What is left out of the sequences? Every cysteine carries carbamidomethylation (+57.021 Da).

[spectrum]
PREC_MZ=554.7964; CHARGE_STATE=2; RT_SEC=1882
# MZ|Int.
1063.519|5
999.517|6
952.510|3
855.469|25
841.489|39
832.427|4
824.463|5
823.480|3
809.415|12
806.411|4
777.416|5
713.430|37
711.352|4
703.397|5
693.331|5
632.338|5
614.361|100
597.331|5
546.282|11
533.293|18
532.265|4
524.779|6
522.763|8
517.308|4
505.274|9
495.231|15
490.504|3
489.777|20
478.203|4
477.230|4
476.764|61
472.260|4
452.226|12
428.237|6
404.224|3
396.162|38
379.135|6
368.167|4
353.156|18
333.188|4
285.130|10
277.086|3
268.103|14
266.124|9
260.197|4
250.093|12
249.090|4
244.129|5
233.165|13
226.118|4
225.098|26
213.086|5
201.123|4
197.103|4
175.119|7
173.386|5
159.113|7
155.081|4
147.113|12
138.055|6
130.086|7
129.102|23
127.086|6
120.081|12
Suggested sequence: (+43.01)-SHQVPLASAR
Match confidence: 85%
Precursor mass error: -0.2 ppm
Share of listed intensity explained: 46%
Measured neutral mass: 1107.578 Da
Fragment matches: y6 = 614.361, y8 = 841.489, b3 = 396.162, y7 = 713.430, y9²⁺ = 489.777, b4 = 495.231, b2 = 268.103, b2-H2O = 250.093, precursor-NH3²⁺ = 546.282, internal HQ = 266.124, y1 = 175.119, b3-NH3 = 379.135, y6-NH3 = 597.331, y8-NH3 = 824.463, y5 = 517.308, y3 = 333.188, b4-NH3 = 478.203, a3 = 368.167, y4 = 404.224, y8-H2O = 823.480

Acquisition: The sample: organism: human gut microbiota; material: fecal microbes (stool). The peptides result from digestion with trypsin. MS/MS on Orbitrap Fusion, fragmentation by HCD.